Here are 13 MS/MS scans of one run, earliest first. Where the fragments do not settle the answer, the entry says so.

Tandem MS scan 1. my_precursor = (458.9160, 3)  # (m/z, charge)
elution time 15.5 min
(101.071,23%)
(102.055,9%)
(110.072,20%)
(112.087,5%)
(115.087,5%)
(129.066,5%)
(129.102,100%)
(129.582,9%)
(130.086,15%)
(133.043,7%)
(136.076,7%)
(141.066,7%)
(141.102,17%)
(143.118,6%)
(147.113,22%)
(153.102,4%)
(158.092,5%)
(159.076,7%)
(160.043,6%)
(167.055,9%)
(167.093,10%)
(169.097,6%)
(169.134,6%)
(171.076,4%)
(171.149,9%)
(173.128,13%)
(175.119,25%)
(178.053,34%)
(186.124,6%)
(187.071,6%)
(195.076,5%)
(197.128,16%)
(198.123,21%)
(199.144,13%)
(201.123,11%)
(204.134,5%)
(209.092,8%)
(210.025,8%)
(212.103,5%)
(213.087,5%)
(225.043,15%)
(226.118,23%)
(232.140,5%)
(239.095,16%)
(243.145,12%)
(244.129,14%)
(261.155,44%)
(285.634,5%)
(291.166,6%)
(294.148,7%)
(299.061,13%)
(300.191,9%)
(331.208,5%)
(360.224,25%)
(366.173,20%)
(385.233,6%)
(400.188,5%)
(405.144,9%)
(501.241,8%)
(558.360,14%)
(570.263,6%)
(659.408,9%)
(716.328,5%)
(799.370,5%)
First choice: [Carbamidomethyl]-GKGGSGSQTVVVNK 50%; GK[Carbamidomethyl]GGSGSQTVVVNK 5%; another sequence or form 45%
Too few site-determining ions to place the modification firmly.
Peaks accounted for for the first candidate: 101.07 [Q immonium], 129.10 [y1-H2O+], 130.09 [y1-NH3+], 147.11 [y1+], 226.12 [b2-NH3+], 243.15 [b2+], 244.13 [y2-NH3+], 261.16 [y2+], 285.63 [b7-H2O++], 300.19 [internal-TVV], 360.22 [y3+], 385.23 [y7-H2O++], 400.19 [b9-H2O++], 501.24 [b6+], 558.36 [y5+], 570.26 [b7-H2O+], 659.41 [y6+], 716.33 [b8+], 799.37 [b9-H2O+]

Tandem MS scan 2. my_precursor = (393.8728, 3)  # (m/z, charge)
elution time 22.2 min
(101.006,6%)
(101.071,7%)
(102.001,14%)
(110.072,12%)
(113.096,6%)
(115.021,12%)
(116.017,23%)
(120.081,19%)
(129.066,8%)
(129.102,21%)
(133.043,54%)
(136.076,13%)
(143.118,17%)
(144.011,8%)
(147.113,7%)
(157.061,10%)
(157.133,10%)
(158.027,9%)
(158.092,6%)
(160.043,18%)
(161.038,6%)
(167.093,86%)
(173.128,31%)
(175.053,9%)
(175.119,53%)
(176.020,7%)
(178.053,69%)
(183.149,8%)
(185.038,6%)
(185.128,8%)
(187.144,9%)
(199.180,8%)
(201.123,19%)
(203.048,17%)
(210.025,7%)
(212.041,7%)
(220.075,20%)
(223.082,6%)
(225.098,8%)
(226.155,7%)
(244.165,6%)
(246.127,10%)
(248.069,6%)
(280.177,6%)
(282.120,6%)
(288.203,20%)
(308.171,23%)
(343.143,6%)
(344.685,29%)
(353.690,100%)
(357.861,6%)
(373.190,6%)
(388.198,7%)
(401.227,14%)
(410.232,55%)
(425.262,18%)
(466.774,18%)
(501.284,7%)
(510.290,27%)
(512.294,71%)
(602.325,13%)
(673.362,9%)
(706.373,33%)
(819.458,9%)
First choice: C[Carbamidomethyl]SLLH[Carbamidomethyl]SHIR 90%
Modifications: carbamidomethylation on C1 and carbamidomethylation on H5 | Precursor mass error: -1.1 ppm | Intensity explained: 56%
Peaks accounted for: 110.07 [H immonium], 133.04 [a1+], 158.09 [y1-NH3+], 173.13 [internal-SL-CO], 175.12 [y1+], 201.12 [internal-SL], 220.08 [a2+], 225.10 [internal-SH], 248.07 [b2+], 280.18 [internal-LH[Carbamidomethyl]-CO], 282.12 [internal-H[Carbamidomethyl]S], 288.20 [y2+], 308.17 [internal-LH[Carbamidomethyl]], 343.14 [b3-H2O+], 344.69 [y5-H2O++], 353.69 [y5++], 388.20 [precursor-NH3+++], 401.23 [y6-H2O++], 410.23 [y6++], 425.26 [y3+], 466.77 [y7++], 501.28 [y8-H2O++], 510.29 [y8++], 512.29 [y4+], 706.37 [y5+], 819.46 [y6+]

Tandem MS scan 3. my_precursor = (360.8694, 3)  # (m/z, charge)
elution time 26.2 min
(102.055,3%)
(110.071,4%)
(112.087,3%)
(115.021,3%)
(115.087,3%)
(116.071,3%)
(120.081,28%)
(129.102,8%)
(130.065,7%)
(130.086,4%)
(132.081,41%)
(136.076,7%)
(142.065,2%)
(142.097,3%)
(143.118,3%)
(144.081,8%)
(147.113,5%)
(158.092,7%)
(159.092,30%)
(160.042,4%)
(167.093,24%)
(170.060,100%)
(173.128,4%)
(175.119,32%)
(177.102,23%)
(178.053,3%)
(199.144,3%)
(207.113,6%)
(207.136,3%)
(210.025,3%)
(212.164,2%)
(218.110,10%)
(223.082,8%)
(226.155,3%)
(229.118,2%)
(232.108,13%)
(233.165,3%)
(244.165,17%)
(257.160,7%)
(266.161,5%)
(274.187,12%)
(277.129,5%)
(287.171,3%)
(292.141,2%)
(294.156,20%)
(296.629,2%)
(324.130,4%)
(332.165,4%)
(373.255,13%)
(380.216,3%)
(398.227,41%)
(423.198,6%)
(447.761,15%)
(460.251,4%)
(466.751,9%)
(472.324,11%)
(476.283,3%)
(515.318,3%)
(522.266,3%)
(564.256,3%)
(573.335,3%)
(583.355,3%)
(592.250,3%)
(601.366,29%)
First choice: WVH[Carbamidomethyl]EVVVR 90%
Modifications: carbamidomethylation on H3 | Precursor mass error: -1.1 ppm | Intensity explained: 33%
Peaks accounted for: 102.06 [E immonium], 110.07 [H immonium], 112.09 [R-NH3 immonium], 158.09 [y1-NH3+], 159.09 [W immonium], 175.12 [y1+], 257.16 [y2-NH3+], 274.19 [y2+], 373.26 [y3+], 398.23 [y6++], 423.20 [internal-VH[Carbamidomethyl]E], 447.76 [y7++], 472.32 [y4+], 522.27 [internal-VH[Carbamidomethyl]EV], 583.36 [y5-H2O+], 601.37 [y5+]

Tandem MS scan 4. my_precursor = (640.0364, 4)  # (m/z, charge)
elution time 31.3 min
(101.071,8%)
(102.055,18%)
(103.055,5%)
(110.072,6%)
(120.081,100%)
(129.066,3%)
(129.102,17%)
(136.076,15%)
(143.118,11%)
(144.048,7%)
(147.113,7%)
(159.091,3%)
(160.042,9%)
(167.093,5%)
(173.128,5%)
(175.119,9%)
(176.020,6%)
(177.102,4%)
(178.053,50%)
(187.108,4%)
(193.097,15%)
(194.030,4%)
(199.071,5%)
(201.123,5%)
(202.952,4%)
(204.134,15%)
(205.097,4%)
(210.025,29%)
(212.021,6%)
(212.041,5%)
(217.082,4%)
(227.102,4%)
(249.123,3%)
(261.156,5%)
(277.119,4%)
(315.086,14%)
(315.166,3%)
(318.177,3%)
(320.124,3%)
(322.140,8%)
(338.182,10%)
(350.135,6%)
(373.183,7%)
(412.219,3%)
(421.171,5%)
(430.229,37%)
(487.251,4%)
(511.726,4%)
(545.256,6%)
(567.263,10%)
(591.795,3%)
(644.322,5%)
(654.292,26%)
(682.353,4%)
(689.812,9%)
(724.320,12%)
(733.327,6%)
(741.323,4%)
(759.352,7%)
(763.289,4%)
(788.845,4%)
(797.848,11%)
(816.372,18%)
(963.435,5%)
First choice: TDRH[Carbamidomethyl]PPC[Carbamidomethyl]TLGDASEFGDVDPEGK 85%; another sequence or form 15%
Modifications: carbamidomethylation on H4 and carbamidomethylation on C7 | Precursor mass error: -0.9 ppm | Intensity explained: 59%
Peaks accounted for: 102.06 [E immonium], 110.07 [H immonium], 120.08 [F immonium], 129.10 [y1-H2O+], 147.11 [y1+], 167.09 [y3++], 177.10 [internal-FG-CO], 187.11 [y2-NH3+], 199.07 [b2-H2O+], 204.13 [y2+], 205.10 [internal-FG], 217.08 [b2+], 227.10 [internal-PE], 249.12 [internal-EF-CO], 277.12 [internal-EF], 315.17 [y3-H2O+], 320.12 [internal-FGD], 373.18 [b3+], 412.22 [y4-H2O+], 421.17 [internal-SEFG], 430.23 [y4+], 511.73 [b8++], 545.26 [y5+], 567.26 [b4+], 644.32 [y6+], 654.29 [b11++], 689.81 [b12++], 724.32 [b13-H2O++], 733.33 [b13++], 759.35 [y7+], 788.85 [b14-H2O++], 797.85 [b14++], 816.37 [y8+], 963.44 [y9+]

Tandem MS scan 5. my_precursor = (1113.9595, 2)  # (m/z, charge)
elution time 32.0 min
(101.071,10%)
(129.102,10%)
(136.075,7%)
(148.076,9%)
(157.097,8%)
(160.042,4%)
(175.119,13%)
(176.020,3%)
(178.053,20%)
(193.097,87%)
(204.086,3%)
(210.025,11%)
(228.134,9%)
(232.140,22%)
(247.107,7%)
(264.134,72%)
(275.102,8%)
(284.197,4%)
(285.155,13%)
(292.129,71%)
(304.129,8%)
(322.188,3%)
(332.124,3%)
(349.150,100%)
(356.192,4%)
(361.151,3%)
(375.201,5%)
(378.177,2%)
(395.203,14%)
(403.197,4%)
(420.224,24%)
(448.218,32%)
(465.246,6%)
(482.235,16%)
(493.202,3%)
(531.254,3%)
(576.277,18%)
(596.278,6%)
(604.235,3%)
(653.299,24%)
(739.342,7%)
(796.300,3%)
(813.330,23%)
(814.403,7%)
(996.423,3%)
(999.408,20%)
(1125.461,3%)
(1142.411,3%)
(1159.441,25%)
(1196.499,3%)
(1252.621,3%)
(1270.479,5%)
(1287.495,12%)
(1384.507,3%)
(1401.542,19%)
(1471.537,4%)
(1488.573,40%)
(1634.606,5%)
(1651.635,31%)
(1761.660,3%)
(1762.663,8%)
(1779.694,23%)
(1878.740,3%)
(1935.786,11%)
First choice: [Carbamidomethyl]-YAGVQYSNQC[Carbamidomethyl]WC[Carbamidomethyl]GNSYGR 70%; another sequence or form 30%
Peaks accounted for: 101.07 [Q immonium], 129.10 [internal-GV-CO], 136.08 [Y immonium], 157.10 [internal-GV], 175.12 [y1+], 193.10 [a1+], 228.13 [internal-VQ], 232.14 [y2+], 264.13 [a2+], 285.16 [internal-GVQ], 292.13 [b2+], 349.15 [b3+], 356.19 [internal-AGVQ], 378.18 [y3-NH3+], 395.20 [y3+], 420.22 [a4+], 448.22 [b4+], 482.24 [y4+], 493.20 [internal-QYSN], 576.28 [b5+], 596.28 [y5+], 653.30 [y6+], 739.34 [b6+], 796.30 [y7-NH3+], 813.33 [y7+], 999.41 [y8+], 1142.41 [y9-NH3+], 1159.44 [y9+], 1270.48 [y10-NH3+], 1287.50 [y10+], 1384.51 [y11-NH3+], 1401.54 [y11+], 1471.54 [y12-NH3+], 1488.57 [y12+], 1634.61 [y13-NH3+], 1651.64 [y13+], 1762.66 [y14-NH3+], 1779.69 [y14+], 1935.79 [y16+]

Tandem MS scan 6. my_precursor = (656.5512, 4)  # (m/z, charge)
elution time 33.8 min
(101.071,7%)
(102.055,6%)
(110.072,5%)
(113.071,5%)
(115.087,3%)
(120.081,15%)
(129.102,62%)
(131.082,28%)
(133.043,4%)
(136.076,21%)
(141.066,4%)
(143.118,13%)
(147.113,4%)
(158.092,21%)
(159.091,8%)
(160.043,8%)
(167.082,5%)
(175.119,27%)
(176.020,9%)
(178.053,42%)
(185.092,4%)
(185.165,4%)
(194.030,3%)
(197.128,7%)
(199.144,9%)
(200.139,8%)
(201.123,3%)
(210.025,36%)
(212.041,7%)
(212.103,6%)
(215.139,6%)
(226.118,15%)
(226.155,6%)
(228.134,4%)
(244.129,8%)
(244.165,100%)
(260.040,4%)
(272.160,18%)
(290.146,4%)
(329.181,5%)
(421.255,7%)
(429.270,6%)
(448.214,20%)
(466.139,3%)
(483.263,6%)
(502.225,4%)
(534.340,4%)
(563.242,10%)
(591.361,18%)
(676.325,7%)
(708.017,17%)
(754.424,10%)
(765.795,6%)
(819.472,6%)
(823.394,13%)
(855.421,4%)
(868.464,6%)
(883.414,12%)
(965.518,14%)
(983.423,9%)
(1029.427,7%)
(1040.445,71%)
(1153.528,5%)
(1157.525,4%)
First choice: C[Pyro-carbamidomethyl]DDKPEREEC[Carbamidomethyl]IDKPNYGLFVR 30%; another sequence or form 70%
Peaks accounted for: 102.06 [E immonium], 120.08 [F immonium], 133.04 [C(cam) immonium], 136.08 [Y immonium], 158.09 [y1-NH3+], 175.12 [y1+], 421.26 [y3+], 483.26 [y8++], 534.34 [y4+], 591.36 [y5+], 708.02 [y17+++], 754.42 [y6+], 765.80 [b12++], 868.46 [y7+], 965.52 [y8+]

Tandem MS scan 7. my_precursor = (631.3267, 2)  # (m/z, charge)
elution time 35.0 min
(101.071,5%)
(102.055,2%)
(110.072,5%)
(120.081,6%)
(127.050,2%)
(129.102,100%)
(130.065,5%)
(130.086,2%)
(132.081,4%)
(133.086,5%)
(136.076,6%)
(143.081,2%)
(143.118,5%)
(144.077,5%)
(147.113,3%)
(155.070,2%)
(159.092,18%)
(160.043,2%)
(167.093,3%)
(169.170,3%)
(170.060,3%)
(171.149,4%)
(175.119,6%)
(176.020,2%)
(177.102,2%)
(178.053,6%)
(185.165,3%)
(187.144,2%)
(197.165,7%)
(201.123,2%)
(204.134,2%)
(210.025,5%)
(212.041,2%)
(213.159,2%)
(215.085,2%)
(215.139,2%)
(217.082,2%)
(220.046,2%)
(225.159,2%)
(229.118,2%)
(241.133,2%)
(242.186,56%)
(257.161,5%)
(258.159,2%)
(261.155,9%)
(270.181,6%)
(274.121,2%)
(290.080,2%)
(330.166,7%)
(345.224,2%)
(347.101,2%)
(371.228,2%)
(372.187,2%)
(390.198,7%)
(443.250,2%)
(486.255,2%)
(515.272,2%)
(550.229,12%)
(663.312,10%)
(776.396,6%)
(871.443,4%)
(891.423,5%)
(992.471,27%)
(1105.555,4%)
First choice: [Carbamidomethyl]-VITDILC[Carbamidomethyl]EGGK 90%
Modifications: carbamidomethylation on the N-terminus and carbamidomethylation on C7 | Precursor mass error: +0.4 ppm | Intensity explained: 67%
Peaks accounted for: 102.06 [E immonium], 129.10 [a1+], 130.09 [y1-NH3+], 147.11 [y1+], 187.14 [internal-IT-CO], 201.12 [internal-DI-CO], 204.13 [y2+], 215.14 [internal-IT], 217.08 [internal-TD], 229.12 [internal-DI], 242.19 [a2+], 261.16 [y3+], 270.18 [b2+], 274.12 [internal-LC[Carbamidomethyl]], 290.08 [internal-C[Carbamidomethyl]E], 330.17 [internal-ITD], 347.10 [internal-C[Carbamidomethyl]EG], 371.23 [b3+], 372.19 [y4-H2O+], 390.20 [y4+], 443.25 [internal-ITDI], 486.26 [b4+], 550.23 [y5+], 663.31 [y6+], 776.40 [y7+], 891.42 [y8+], 992.47 [y9+], 1105.56 [y10+]

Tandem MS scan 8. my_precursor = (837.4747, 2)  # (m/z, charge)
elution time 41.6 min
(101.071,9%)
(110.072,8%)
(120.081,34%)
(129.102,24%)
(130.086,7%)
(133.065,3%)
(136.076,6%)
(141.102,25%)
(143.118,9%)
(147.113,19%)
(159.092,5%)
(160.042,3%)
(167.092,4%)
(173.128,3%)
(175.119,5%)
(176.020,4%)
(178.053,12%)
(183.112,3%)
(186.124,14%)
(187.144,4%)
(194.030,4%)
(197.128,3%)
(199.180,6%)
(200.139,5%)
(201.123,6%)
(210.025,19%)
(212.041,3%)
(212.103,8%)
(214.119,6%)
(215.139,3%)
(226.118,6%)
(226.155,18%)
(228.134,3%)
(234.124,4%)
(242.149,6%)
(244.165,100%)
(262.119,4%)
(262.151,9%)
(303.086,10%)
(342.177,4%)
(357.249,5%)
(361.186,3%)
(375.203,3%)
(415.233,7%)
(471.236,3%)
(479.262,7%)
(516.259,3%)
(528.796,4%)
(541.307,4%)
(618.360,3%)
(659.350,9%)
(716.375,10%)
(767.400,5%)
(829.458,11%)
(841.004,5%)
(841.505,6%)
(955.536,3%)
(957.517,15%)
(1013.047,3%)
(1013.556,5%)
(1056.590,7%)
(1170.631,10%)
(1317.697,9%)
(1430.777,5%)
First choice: K[Carbamidomethyl]GC[Carbamidomethyl]LSLLQVNFIPK 60%; [Carbamidomethyl]-KGC[Carbamidomethyl]LSLLQVNFIPK 5%; another sequence or form 35%
Too few site-determining ions to place the modification firmly.
Peaks accounted for for the first candidate: 101.07 [Q immonium], 120.08 [F immonium], 129.10 [y1-H2O+], 130.09 [y1-NH3+], 147.11 [y1+], 173.13 [internal-LS-CO], 183.11 [internal-LS-H2O], 186.12 [internal-VN-CO], 200.14 [internal-QV-CO], 201.12 [internal-LS], 214.12 [internal-VN], 226.12 [b2-NH3+], 226.16 [y2-H2O+], 228.13 [internal-QV], 234.12 [internal-NF-CO], 242.15 [internal-LQ], 244.17 [y2+], 262.12 [internal-NF], 342.18 [internal-QVN], 357.25 [y3+], 361.19 [internal-VNF], 375.20 [internal-NFI], 415.23 [b7++], 479.26 [b8++], 516.26 [b4+], 528.80 [b9++], 618.36 [y5+], 659.35 [b11++], 716.38 [b6+], 829.46 [b7+], 957.52 [b8+], 1056.59 [b9+], 1170.63 [b10+], 1317.70 [b11+], 1430.78 [b12+]

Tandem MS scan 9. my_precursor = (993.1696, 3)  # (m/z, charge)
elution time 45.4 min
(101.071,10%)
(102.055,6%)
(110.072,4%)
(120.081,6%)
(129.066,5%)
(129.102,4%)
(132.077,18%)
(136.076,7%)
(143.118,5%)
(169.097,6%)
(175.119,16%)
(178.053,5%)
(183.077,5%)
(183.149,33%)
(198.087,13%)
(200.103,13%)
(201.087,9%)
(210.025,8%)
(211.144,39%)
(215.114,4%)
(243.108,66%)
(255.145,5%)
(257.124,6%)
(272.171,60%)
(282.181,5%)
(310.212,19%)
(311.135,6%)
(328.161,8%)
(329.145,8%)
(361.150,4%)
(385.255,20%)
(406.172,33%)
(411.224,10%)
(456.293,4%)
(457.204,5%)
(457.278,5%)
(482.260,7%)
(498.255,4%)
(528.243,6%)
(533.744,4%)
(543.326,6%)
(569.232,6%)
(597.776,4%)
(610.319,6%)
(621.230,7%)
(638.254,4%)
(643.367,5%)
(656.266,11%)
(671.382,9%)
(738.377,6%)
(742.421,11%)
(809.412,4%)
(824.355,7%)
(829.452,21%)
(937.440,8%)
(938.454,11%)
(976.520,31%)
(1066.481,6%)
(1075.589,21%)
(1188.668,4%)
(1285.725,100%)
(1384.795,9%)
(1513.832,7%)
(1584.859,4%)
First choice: [Carbamidomethyl]-GQYYSPALEAGAQAEVPIVFSAQSAIPR 70%; another sequence or form 30%
Peaks accounted for: 101.07 [Q immonium], 102.06 [E immonium], 120.08 [F immonium], 129.07 [internal-AG], 136.08 [Y immonium], 169.10 [internal-PA], 175.12 [y1+], 183.08 [internal-EA-H2O], 183.15 [internal-PI-CO], 200.10 [internal-AQ], 201.09 [internal-EA], 211.14 [internal-PI], 215.11 [a2+], 243.11 [b2+], 255.15 [y2-NH3+], 257.12 [internal-GAQ], 272.17 [y2+], 282.18 [internal-PAL], 310.21 [internal-VPI], 311.14 [internal-QAE-H2O], 328.16 [internal-AGAQ], 329.15 [internal-QAE], 385.26 [y3+], 406.17 [b3+], 411.22 [internal-PALE], 456.29 [y4+], 457.28 [internal-PIVF], 482.26 [internal-PALEA], 543.33 [y5+], 569.23 [b4+], 638.25 [b5-H2O+], 643.37 [y12++], 656.27 [b5+], 671.38 [y6+], 742.42 [y7+], 824.36 [b7+], 829.45 [y8+], 937.44 [b8+], 976.52 [y9+], 1066.48 [b9+], 1075.59 [y10+], 1188.67 [y11+], 1285.73 [y12+], 1384.80 [y13+], 1513.83 [y14+], 1584.86 [y15+]

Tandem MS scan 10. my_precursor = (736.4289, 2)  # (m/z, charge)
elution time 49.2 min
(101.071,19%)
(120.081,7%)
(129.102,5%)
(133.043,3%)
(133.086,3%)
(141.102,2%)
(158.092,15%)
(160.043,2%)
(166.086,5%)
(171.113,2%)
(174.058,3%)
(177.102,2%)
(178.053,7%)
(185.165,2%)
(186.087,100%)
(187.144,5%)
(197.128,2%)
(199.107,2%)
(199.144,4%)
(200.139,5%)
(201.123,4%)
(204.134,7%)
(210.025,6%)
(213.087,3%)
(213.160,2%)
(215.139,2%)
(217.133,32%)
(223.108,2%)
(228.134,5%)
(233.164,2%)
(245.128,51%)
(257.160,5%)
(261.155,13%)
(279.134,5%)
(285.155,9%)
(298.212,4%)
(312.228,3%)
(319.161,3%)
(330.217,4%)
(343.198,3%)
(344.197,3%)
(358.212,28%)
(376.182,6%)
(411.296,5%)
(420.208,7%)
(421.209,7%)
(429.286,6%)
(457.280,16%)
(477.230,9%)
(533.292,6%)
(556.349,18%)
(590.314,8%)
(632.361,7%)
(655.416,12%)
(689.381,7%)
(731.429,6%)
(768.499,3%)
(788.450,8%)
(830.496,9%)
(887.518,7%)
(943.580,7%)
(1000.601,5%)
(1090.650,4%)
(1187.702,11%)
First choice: not identified

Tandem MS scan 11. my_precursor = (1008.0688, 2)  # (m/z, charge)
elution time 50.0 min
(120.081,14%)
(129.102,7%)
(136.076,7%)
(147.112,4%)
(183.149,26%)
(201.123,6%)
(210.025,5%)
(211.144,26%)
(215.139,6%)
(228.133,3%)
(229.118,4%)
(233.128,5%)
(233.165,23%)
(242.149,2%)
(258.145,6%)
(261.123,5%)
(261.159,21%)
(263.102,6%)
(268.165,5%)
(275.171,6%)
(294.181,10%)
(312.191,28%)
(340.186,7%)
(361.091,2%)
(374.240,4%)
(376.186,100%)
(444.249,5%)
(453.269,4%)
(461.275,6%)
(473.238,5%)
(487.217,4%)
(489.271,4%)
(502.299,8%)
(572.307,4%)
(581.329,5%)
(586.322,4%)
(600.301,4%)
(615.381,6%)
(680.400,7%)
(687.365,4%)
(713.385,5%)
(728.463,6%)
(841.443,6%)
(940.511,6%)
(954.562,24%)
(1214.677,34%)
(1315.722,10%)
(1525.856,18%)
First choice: LFDLPITPYPELLQVQK at M+1 99%
Modifications: none | Intensity explained: 94%
Peaks accounted for: 120.08 [F immonium], 129.10 [y1-H2O+], 136.08 [Y immonium], 147.11 [y1+], 183.15 [internal-LP-CO], 201.12 [internal-DL-CO], 211.14 [internal-LP], 215.14 [internal-IT], 228.13 [internal-QV], 229.12 [internal-DL], 233.13 [internal-PY-CO], 233.17 [a2+], 242.15 [internal-LQ], 258.15 [y2-NH3+], 261.12 [internal-PY], 261.16 [b2+], 263.10 [internal-FD], 275.17 [y2+], 294.18 [internal-PIT-H2O], 312.19 [internal-PIT], 340.19 [internal-PEL], 374.24 [y3+], 376.19 [b3+], 453.27 [internal-PELL], 461.28 [a4+], 473.24 [internal-FDLP], 487.22 [internal-PYPE], 489.27 [b4+], 502.30 [y4+], 572.31 [internal-PITPY], 581.33 [internal-PELLQ], 586.32 [b5+], 600.30 [internal-PYPEL], 615.38 [y5+], 680.40 [internal-PELLQV], 713.39 [internal-PYPELL], 728.46 [y6+], 954.56 [y8+], 1214.68 [y10+], 1315.72 [y11+], 1525.86 [y13+]

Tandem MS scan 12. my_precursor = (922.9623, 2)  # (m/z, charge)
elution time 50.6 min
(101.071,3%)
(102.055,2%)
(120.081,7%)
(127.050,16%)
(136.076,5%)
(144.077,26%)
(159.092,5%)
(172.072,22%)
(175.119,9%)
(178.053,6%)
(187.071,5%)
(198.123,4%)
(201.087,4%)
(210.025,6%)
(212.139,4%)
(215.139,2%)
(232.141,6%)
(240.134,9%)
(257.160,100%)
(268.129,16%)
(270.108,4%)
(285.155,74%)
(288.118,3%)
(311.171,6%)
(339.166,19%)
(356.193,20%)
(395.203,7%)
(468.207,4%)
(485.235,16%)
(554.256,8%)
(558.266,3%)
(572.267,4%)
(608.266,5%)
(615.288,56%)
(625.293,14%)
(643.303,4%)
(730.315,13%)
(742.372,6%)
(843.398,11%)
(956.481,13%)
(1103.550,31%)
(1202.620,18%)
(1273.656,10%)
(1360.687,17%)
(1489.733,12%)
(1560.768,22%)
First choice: [Carbamidomethyl]-NLAESAVFLLDGYYGR 85%; another sequence or form 15%
Modifications: carbamidomethylation on the N-terminus | Precursor mass error: -0.2 ppm | Intensity explained: 89%
Peaks accounted for: 102.06 [E immonium], 120.08 [F immonium], 136.08 [Y immonium], 144.08 [a1+], 172.07 [b1+], 175.12 [y1+], 201.09 [internal-AE], 232.14 [y2+], 257.16 [a2+], 268.13 [b2-NH3+], 270.11 [internal-AES-H2O], 285.16 [b2+], 288.12 [internal-AES], 339.17 [b3-NH3+], 356.19 [b3+], 395.20 [y3+], 468.21 [b4-NH3+], 485.24 [b4+], 554.26 [b5-H2O+], 558.27 [y4+], 572.27 [b5+], 615.29 [y5+], 625.29 [b6-H2O+], 643.30 [b6+], 730.32 [y6+], 742.37 [b7+], 843.40 [y7+], 956.48 [y8+], 1103.55 [y9+], 1202.62 [y10+], 1273.66 [y11+], 1360.69 [y12+], 1489.73 [y13+], 1560.77 [y14+]

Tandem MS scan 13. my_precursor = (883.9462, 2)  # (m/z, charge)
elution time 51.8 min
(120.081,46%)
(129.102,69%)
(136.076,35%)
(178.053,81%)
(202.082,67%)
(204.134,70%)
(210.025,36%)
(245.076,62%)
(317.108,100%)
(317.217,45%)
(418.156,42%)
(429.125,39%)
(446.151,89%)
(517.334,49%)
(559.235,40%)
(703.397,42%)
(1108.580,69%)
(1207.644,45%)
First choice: SNDEIVYELADSILGK at M+1 99%
Modifications: none | Intensity explained: 84%
Peaks accounted for: 129.10 [y1-H2O+], 136.08 [Y immonium], 202.08 [b2+], 204.13 [y2+], 245.08 [internal-DE], 317.11 [b3+], 317.22 [y3+], 418.16 [a4+], 429.13 [b4-NH3+], 446.15 [b4+], 517.33 [y5+], 559.24 [b5+], 703.40 [y7+], 1108.58 [y10+], 1207.64 [y11+]

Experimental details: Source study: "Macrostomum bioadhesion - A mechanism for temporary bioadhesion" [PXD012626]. The sample derives from Macrostomum lignano. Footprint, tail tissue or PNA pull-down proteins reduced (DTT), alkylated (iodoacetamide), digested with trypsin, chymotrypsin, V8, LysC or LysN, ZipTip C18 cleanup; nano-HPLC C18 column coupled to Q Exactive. Protein digestion was performed with trypsin. Fragmentation by HCD; spectra measured on Q Exactive.